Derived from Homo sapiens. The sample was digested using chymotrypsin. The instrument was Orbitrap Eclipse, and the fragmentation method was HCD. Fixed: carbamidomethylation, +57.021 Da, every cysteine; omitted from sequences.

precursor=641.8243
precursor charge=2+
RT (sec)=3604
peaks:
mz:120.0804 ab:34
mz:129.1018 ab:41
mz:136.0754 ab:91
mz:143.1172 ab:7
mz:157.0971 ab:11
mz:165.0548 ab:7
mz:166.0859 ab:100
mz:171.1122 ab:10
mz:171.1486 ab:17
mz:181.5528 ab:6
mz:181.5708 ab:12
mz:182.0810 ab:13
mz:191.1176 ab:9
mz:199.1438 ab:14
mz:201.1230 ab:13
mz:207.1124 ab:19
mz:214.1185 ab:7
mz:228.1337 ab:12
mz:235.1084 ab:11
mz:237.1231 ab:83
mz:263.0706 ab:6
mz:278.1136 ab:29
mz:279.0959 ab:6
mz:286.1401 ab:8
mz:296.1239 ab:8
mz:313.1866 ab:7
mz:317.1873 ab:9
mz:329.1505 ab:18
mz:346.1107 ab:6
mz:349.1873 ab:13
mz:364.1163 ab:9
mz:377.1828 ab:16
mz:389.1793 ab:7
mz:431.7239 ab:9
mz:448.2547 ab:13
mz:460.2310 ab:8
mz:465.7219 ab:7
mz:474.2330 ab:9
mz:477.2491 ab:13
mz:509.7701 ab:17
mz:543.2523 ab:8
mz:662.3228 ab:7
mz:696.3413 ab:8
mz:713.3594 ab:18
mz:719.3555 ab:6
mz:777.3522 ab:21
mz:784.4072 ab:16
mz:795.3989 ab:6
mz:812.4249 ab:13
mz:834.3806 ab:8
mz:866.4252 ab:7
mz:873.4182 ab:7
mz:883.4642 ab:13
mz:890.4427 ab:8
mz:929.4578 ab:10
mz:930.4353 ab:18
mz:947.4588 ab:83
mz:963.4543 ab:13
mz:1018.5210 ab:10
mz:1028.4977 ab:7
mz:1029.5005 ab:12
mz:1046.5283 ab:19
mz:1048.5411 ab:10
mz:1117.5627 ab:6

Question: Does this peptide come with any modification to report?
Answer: No reportable modification.

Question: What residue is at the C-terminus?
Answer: Phenylalanine (F).

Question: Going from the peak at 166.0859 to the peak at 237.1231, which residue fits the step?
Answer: For a gap of 71.0372, the match is alanine (A), with residue mass 71.0371.

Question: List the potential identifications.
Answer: YAKNGQDLGVAF - 0.99

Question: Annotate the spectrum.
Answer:
mz,ion
166.0859,y1
136.0754,imm Y
237.1231,y2
947.4588,b9
129.1018,GV-CO internal
120.0804,imm F
777.3522,b7
207.1124,a2
1046.5283,b10
930.4353,b9-NH3
477.2491,b4
1029.5005,b10-NH3
228.1337,GVA internal
157.0971,GV internal
235.1084,b2
171.1122,LG internal
1048.5411,y10
474.2330,b9^2
286.1401,DLG internal
890.4427,b8
662.3228,b6
143.1172,LG-CO internal
389.1793,b7^2
465.7219,b9-NH3^2
1117.5627,b11

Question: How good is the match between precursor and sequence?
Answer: The deviation from the calculated m/z of 641.8250 is -1.0 ppm.

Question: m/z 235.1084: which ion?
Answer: Peak m/z 235.1084 -> b2: the first 2 residues (YA), charge 1+.

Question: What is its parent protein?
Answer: Heterogeneous nuclear ribonucleoprotein U (HNRNPU, Q00839), residues 421 to 432.